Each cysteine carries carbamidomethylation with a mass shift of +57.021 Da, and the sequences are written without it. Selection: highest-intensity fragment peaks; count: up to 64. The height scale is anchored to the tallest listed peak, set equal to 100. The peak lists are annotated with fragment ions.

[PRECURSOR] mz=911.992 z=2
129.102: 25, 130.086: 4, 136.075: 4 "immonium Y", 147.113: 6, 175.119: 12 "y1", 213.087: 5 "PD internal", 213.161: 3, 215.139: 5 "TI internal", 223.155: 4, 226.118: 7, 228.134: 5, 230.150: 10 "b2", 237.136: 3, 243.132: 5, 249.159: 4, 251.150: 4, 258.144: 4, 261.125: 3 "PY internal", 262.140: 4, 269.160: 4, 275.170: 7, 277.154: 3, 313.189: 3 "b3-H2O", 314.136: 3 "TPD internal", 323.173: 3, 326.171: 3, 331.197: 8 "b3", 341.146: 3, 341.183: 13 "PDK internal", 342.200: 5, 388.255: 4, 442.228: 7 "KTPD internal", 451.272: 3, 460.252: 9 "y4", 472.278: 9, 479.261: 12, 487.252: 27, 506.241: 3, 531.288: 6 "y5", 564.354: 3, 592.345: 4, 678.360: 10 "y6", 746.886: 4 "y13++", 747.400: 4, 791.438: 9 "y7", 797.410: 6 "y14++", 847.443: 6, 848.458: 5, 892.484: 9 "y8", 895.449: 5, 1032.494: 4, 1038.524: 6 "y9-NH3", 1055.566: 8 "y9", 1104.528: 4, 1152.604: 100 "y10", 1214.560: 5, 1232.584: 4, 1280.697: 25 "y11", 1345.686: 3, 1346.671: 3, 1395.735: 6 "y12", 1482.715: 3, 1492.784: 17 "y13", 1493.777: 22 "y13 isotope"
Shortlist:
* TKTPDKPYTIFAPSTR (very high)
Elemental formula: C83H131N21O25
Calculated mass: 1821.9625 Da
Matched intensity: 59%
Stretches of unproven order: T1-K2, P13-T15

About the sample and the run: The sample under study is from Schistosoma mansoni. Conditions of this sample: material: male posterior third (back end); time: adult, 45 days after mouse infection; sex: male. The proteins had been digested by trypsin.